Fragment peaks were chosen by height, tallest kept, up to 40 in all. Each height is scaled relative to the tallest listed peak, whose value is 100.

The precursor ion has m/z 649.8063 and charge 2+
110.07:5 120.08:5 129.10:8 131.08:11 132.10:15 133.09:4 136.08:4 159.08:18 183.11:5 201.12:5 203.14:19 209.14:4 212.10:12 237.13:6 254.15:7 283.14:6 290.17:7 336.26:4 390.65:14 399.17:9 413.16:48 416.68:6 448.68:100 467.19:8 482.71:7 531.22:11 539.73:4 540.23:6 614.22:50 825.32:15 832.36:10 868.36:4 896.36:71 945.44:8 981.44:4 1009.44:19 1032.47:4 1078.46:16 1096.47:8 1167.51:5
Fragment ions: 110.07 immonium H; 131.08 internal-SA-CO; 132.10 y1; 159.08 internal-SA; 183.11 internal-LS-H2O; 201.12 internal-LS; 203.14 y2; 209.14 a2; 212.10 internal-PN; 237.13 b2; 283.14 internal-PNA; 290.17 y3; 413.16 b7(2+); 448.68 b8(2+); 467.19 b4; 539.73 b10-H2O(2+); 540.23 b10-NH3(2+); 614.22 b5; 825.32 b7; 832.36 b8-CH4SO; 868.36 a8; 896.36 b8; 945.44 b9-CH4SO; 981.44 a9; 1009.44 b9; 1032.47 b10-CH4SO; 1078.46 b10-H2O; 1096.47 b10; 1167.51 b11
Peptide call: HVDDM(+15.99)PNALSAL (99%)
Formula: C54H87N15O20S; Calculated monoisotopic mass: 1297.5973 Da; Mass error: +0.6 ppm; Cleavages seen: 8 of 11; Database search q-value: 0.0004; Species: Homo sapiens; Measured neutral mass: 1297.598 Da; Residues the ladder does not order: H1-V2, P6-N7

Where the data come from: Species sampled: Homo sapiens. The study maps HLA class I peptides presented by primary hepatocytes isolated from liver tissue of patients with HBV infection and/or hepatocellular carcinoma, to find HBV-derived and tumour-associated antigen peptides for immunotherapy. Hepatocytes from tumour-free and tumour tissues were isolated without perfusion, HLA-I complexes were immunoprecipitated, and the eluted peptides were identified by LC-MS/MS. Experimental condition: extract: HLA-I bound peptides (immunoprecipitation). The workflow contained no protease digestion step. Acquisition details: instrument Orbitrap Fusion Lumos, fragmentation HCD.